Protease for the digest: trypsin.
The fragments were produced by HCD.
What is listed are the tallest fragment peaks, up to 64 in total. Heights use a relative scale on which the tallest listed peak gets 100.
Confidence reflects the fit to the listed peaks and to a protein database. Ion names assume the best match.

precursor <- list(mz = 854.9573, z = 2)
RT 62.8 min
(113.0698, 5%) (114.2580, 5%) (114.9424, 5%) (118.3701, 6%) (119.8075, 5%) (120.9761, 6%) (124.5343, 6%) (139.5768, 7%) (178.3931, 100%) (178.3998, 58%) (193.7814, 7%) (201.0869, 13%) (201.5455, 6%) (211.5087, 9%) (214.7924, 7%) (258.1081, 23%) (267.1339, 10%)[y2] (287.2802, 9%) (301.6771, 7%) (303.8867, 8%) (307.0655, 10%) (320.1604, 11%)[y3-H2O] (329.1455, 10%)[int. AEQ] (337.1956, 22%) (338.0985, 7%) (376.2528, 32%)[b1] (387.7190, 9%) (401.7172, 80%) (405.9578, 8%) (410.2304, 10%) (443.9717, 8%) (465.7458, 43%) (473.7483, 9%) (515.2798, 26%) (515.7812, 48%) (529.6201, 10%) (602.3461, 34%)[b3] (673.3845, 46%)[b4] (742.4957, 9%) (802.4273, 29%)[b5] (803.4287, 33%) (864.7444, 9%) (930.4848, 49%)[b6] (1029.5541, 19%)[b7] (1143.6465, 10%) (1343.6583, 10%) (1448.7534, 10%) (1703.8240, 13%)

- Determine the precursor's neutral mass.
  Taking the proton mass 1.00728 off the m/z and then multiplying by 2 gives 1707.900 Da.

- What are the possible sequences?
  [TMTpro]-APEAEQVLSAAATF
Match confidence: secure

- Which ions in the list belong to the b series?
  b1, b3, b4, b5, b6 and b7.

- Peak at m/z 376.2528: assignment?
  What appears at m/z 376.2528 is b1, namely the first residue (A), charge 1+.